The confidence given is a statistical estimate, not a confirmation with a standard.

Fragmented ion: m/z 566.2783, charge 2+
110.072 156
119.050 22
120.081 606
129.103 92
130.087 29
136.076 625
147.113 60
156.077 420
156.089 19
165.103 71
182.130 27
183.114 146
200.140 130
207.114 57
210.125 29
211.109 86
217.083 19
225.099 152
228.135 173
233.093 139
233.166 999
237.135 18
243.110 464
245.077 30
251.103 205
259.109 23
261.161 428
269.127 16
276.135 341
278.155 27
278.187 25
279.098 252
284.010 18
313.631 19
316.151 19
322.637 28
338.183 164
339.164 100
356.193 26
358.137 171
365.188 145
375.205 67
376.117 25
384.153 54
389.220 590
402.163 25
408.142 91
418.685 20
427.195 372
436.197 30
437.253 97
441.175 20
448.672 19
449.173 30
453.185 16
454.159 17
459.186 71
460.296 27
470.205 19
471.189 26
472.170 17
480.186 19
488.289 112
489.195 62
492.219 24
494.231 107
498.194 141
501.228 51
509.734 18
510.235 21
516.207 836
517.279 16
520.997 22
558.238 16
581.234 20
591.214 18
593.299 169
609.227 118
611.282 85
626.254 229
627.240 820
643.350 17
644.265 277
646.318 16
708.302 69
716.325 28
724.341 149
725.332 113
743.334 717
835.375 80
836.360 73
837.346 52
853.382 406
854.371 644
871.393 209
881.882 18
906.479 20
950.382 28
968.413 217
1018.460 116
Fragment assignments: 110.07: Imm-H, 120.08: Imm-F, 156.08: y1+, 200.14: internal QV-CO, 217.08: internal TD, 225.10: y2-H2O+, 228.14: internal QV, 233.17: a2+, 243.11: y2+, 261.16: b2+, 276.14: internal FQ, 313.63: y6-H2O++, 322.64: y6++, 356.19: internal QVQ, 358.14: y3+, 375.21: internal FQV, 389.22: b3+, 402.16: internal QGTD, 427.20: y8-H2O++, 436.20: y8++, 441.18: y4-H2O+, 459.19: y4+, 460.30: a4+, 488.29: b4+, 498.19: y5-H2O+, 509.73: y9++, 510.24: y9++ iso1, 516.21: y5+, 626.25: y6-H2O+, 627.24: y6-NH3+, 644.27: y6+, 743.33: y7+, 853.38: y8-H2O+, 854.37: y8-NH3+, 871.39: y8+, 1018.46: y9+
Shortlist: {"LFQVQGTDSH": "secure"}
Chemical formula: C49H74N14O17; Theoretical neutral mass: 1130.5356 Da; Share of listed intensity explained: 69%; Bonds covered: 9 of 9; Organism: Homo sapiens; Precursor neutral mass: 1130.542 Da

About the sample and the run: This one is from Homo sapiens. Acquired with HCD fragmentation.